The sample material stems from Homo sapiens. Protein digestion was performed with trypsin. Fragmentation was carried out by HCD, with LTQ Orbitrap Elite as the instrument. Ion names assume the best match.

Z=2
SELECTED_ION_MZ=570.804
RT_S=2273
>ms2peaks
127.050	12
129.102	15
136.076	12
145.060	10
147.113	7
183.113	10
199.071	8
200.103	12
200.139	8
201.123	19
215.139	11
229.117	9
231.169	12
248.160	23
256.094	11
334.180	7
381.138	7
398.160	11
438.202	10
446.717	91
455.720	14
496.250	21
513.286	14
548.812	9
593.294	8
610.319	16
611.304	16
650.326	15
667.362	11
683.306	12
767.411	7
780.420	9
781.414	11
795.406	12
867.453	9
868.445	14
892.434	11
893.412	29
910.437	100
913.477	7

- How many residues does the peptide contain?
  Peptide length = 10 residues.

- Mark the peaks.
  - 231.169: y2
- 913.477: y8
- 513.286: b4
- 610.319: b5
- 667.362: b6
- 334.180: b6²⁺
- 795.406: b7
- 910.437: b8
- 455.720: b8²⁺
- 611.304: y6-NH3
- 496.250: b4-NH3
- 593.294: b5-NH3
- 650.326: b6-NH3
- 892.434: b8-H2O
- 893.412: b8-NH3
- 446.717: b8-H2O²⁺
- 200.139: a2
- 767.411: a7
- 201.123: internal DL-CO
- 229.117: internal DL

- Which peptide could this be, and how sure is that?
  QVREPGQDLV
Certainty: 99%

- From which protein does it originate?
  Complement C3 (C3, P01024), residues 506 to 515.

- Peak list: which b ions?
  b4, b5, b6, b7 and b8.

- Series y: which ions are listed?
  y2 and y8.